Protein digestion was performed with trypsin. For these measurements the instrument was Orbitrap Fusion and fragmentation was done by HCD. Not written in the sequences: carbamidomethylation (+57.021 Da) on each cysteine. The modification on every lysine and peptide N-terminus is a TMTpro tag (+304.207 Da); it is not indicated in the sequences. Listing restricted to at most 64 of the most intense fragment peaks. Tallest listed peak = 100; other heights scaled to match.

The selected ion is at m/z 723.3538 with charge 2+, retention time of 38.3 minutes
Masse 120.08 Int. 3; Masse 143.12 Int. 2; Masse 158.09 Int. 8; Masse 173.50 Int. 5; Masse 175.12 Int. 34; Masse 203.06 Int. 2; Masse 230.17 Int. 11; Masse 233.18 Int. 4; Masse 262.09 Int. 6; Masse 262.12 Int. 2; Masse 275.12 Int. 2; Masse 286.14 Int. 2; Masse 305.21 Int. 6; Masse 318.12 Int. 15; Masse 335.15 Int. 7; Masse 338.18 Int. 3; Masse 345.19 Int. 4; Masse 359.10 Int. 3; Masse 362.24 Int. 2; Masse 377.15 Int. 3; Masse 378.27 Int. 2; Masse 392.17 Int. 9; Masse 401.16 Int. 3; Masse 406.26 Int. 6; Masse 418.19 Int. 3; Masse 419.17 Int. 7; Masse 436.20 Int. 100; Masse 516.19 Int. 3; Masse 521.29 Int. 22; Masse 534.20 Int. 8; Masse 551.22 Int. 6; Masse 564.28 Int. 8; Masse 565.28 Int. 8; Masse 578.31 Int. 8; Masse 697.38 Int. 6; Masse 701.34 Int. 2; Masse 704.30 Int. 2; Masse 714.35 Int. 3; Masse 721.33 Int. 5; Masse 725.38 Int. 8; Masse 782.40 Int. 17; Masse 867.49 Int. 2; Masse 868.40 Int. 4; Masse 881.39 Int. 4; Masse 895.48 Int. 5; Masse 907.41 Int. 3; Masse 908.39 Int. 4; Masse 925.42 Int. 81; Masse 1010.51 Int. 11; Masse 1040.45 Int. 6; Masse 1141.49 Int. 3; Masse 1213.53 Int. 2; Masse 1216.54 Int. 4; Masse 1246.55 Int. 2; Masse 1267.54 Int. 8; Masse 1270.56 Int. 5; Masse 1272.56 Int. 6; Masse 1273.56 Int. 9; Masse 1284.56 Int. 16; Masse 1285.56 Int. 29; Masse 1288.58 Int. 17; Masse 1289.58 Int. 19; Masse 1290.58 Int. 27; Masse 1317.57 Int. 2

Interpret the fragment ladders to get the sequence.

The precursor ion (m/z 723.3538, charge 2+) has a neutral mass of 1444.693 Da.

Stepping through the y ions from the C-terminus, beginning from water plus a proton (19.018):
y1 175.12: +156.10 = R
y2 335.15: +160.03 = C(+57.02)
y3 436.20: +101.05 = T
y4 551.22: +115.02 = D
y6 721.33: +170.11 = a mass that would fit A + V, or G + L/I
y7 868.40: +147.07 = F
y8 925.42: +57.02 = G
y9 1040.45: +115.03 = D
From the last y ion to the whole peptide (MH+): 405.25 = T with the terminal +304.21

With a proton (1.007) as the starting point, the b ladder from the N-terminus reads:
b1 406.26: +405.25 = T with the terminal +304.21
b2 521.29: +115.03 = D
b3 578.31: +57.02 = G
b4 725.38: +147.07 = F
b5 782.40: +57.02 = G
b6 895.48: +113.08 = L/I
b7 1010.51: +115.03 = D
From the last b ion to the whole peptide (MH+ - H2O): 417.18 = a gap, left open

Matched to TDGFGIDTCR, 1444.694 Da calc. These steps cannot tell L from I.

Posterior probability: 0.99
Peak labels:
120.08  Imm-F
158.09  y_1-NH3
175.12  y_1
262.09  internal TC
262.12  internal GFG
286.14  internal GID
305.21  tag ion
318.12  y_2-NH3
335.15  y_2
377.15  internal DGFG
378.27  a_1
406.26  b_1
418.19  y_3-H2O
419.17  y_3-NH3
436.20  y_3
521.29  b_2
534.20  y_4-NH3
551.22  y_4
578.31  b_3
697.38  a_4
704.30  y_6-NH3
714.35  p-H2O^2
721.33  y_6
725.38  b_4
782.40  b_5
867.49  a_6
868.40  y_7
895.48  b_6
907.41  y_8-H2O
908.39  y_8-NH3
925.42  y_8
1010.51  b_7
1040.45  y_9